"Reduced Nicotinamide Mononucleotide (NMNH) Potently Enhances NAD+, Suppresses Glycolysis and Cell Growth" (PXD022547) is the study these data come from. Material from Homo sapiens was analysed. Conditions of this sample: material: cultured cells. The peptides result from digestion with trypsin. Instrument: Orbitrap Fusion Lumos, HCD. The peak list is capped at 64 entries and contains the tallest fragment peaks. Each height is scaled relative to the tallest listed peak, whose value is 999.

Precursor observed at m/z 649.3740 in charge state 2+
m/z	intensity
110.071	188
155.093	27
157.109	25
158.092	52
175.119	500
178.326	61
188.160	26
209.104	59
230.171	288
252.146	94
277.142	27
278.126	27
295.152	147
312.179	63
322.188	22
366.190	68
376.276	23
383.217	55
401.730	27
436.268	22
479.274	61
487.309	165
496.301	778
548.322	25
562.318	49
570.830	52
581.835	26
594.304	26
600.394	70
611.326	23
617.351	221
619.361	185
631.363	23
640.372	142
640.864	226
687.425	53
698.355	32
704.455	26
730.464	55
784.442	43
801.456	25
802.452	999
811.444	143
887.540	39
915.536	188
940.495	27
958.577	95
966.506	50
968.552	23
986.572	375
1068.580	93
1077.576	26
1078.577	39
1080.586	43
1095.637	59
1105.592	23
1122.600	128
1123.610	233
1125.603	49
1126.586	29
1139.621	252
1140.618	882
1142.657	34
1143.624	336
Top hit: (+229.16)-KELSDIAHR
Probability correct: 98%
Lower-ranked matches: none found
Modifications: a TMT 6/10/11-plex tag on the N-terminus; Molecular formula: C53[13C]4H97N16[15N]O17; Calculated mass: 1296.7353 Da; Precursor mass error: -1.4 ppm; Share of listed intensity explained: 60%; Bond coverage: 7 of 8; Source protein: Fructose-bisphosphate aldolase A (ALDOA, P04075); Taxon: Homo sapiens; Neutral mass: 1296.733 Da
Labelled peaks: 110.071 -> imm H, 157.109 -> y1-18, 158.092 -> y1-17, 175.119 -> y1, 209.104 -> int(AH), 230.171 -> whole tag, 295.152 -> y2-17, 312.179 -> y2, 322.188 -> int(IAH), 366.190 -> y3-17, 383.217 -> y3, 401.730 -> b5^2, 479.274 -> y4-17, 487.309 -> b2, 496.301 -> y4, 562.318 -> b8^2, 594.304 -> y5-17, 600.394 -> b3, 611.326 -> y5, 640.372 -> prec-18^2, 640.864 -> prec-17^2, 687.425 -> b4, 698.355 -> y6, 784.442 -> b5-18, 802.452 -> b5, 811.444 -> y7, 887.540 -> a6, 915.536 -> b6, 958.577 -> a7, 986.572 -> b7